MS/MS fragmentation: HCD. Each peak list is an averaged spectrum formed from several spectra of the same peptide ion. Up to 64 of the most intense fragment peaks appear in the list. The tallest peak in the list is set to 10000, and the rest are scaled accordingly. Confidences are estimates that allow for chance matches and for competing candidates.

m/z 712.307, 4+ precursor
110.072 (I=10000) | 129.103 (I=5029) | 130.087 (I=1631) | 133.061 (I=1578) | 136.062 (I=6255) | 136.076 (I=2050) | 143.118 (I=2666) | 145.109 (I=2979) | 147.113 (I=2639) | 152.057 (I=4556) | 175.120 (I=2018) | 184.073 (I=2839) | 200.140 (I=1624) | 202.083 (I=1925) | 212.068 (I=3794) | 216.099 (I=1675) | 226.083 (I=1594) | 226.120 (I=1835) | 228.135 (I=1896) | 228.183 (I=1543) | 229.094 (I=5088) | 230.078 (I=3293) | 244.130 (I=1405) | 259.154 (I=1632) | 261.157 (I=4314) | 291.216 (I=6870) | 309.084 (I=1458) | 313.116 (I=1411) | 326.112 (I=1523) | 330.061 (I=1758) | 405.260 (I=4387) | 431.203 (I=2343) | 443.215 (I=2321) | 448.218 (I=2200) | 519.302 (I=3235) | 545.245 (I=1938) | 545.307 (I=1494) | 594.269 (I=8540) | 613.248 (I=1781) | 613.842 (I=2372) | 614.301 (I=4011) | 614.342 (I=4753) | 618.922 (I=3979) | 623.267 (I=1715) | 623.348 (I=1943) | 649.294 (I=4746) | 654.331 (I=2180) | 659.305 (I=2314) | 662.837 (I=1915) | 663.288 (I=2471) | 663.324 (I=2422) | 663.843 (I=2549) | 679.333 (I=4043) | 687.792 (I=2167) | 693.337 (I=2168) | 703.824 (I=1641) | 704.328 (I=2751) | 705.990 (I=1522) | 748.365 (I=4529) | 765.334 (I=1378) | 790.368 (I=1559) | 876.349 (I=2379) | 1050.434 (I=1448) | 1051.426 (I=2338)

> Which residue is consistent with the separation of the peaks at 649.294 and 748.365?
Taking the difference yields 99.071, in agreement with valine (V), residue mass 99.068.

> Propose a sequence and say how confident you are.
  (itraq4)-TSDSNVHMNDEHNNDANQC(cam)NNK(itraq4) - 99%

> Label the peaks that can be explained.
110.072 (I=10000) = immonium H | 129.103 (I=5029) = n/a | 130.087 (I=1631) = n/a | 133.061 (I=1578) = n/a | 136.062 (I=6255) = n/a | 136.076 (I=2050) = n/a | 143.118 (I=2666) = n/a | 145.109 (I=2979) = intact tag | 147.113 (I=2639) = n/a | 152.057 (I=4556) = n/a | 175.120 (I=2018) = n/a | 184.073 (I=2839) = n/a | 200.140 (I=1624) = n/a | 202.083 (I=1925) = n/a | 212.068 (I=3794) = n/a | 216.099 (I=1675) = n/a | 226.083 (I=1594) = n/a | 226.120 (I=1835) = n/a | 228.135 (I=1896) = n/a | 228.183 (I=1543) = n/a | 229.094 (I=5088) = n/a | 230.078 (I=3293) = n/a | 244.130 (I=1405) = n/a | 259.154 (I=1632) = n/a | 261.157 (I=4314) = n/a | 291.216 (I=6870) = y1 | 309.084 (I=1458) = n/a | 313.116 (I=1411) = n/a | 326.112 (I=1523) = n/a | 330.061 (I=1758) = n/a | 405.260 (I=4387) = y2 | 431.203 (I=2343) = n/a | 443.215 (I=2321) = b7++ | 448.218 (I=2200) = b3 | 519.302 (I=3235) = y3 | 545.245 (I=1938) = y8-H2O++ | 545.307 (I=1494) = n/a | 594.269 (I=8540) = n/a | 613.248 (I=1781) = n/a | 613.842 (I=2372) = n/a | 614.301 (I=4011) = n/a | 614.342 (I=4753) = n/a | 618.922 (I=3979) = b15+++ | 623.267 (I=1715) = b10++ | 623.348 (I=1943) = n/a | 649.294 (I=4746) = b5 | 654.331 (I=2180) = n/a | 659.305 (I=2314) = n/a | 662.837 (I=1915) = n/a | 663.288 (I=2471) = n/a | 663.324 (I=2422) = n/a | 663.843 (I=2549) = n/a | 679.333 (I=4043) = y4 | 687.792 (I=2167) = b11++ | 693.337 (I=2168) = n/a | 703.824 (I=1641) = n/a | 704.328 (I=2751) = n/a | 705.990 (I=1522) = n/a | 748.365 (I=4529) = b6 | 765.334 (I=1378) = n/a | 790.368 (I=1559) = y5-NH3 | 876.349 (I=2379) = n/a | 1050.434 (I=1448) = n/a | 1051.426 (I=2338) = n/a

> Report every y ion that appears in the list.
y1, y2, y3 and y4.

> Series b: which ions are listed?
b3, b5, b6, b7, b10, b11 and b15.

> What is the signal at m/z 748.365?
The peak at m/z 748.365 belongs to b6, i.e. the first 6 residues (TSDSNV), charge 1+.